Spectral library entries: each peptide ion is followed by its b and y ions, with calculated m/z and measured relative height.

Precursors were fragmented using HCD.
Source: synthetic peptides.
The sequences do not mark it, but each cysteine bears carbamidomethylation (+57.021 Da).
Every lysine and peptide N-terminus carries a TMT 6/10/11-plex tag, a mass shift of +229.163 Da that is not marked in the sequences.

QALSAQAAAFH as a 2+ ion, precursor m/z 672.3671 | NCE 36
156.077	100 [y1]
303.145	24 [y2]
358.229	10 [b1]
374.182	6 [y3]
429.266	10 [b2]
445.219	2 [y4]
516.257	1 [y5]
542.350	11 [b3]
629.382	9 [b4]
700.419	7 [b5]
828.478	10 [b6]
899.515	9 [b7]
970.552	10 [b8]
1041.589	7 [b9]
1188.657	1 [b10]

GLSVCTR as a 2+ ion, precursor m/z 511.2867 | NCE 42
175.119	62 [y1]
276.167	15 [y2]
287.192	21 [b1]
400.276	26 [b2]
436.197	9 [y3]
487.308	100 [b3]
535.266	7 [y4]
586.376	55 [b4]
622.298	17 [y5]
735.382	7 [y6]
746.407	19 [b5]

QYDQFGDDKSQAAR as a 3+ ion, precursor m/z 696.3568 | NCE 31
120.081	4 [Imm-F]
175.119	32 [y1]
358.229	26 [b1]
445.274	96 [y6^2]
502.788	95 [y7^2]
521.292	5 [b2]
532.284	5 [y5]
588.812	6 [y9^2]
636.319	68 [b3]
662.346	19 [y10^2]
726.376	100 [y11^2]
764.378	22 [b4]
783.889	5 [y12^2]
865.421	29 [y13^2]
885.939	13 [b11^2]
921.457	21 [b12^2]
956.976	47 [b13^2]
1083.495	22 [b7]
1198.521	24 [b8]

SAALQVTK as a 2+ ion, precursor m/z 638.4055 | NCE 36
317.202	49 [b1]
376.276	58 [y1]
388.239	39 [b2]
459.276	100 [b3]
477.323	85 [y2]
572.361	57 [b4]
576.392	56 [y3]
700.419	92 [b5]
704.450	59 [y4]
799.488	69 [b6]
817.534	49 [y5]
888.572	30 [y6]
900.535	11 [b7]
959.609	25 [y7]

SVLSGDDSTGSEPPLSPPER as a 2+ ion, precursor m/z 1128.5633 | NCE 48
175.119	30 [y1]
317.202	100 [b1]
401.214	8 [y3]
416.271	50 [b2]
498.267	32 [y4]
529.355	22 [b3]
585.299	6 [y5]
616.387	9 [b4]
673.408	3 [b5]
788.435	8 [b6]
795.436	3 [y7]
892.489	26 [y8]
903.462	11 [b7]
990.494	2 [b8]
1235.595	2 [b11]
1353.664	2 [y13]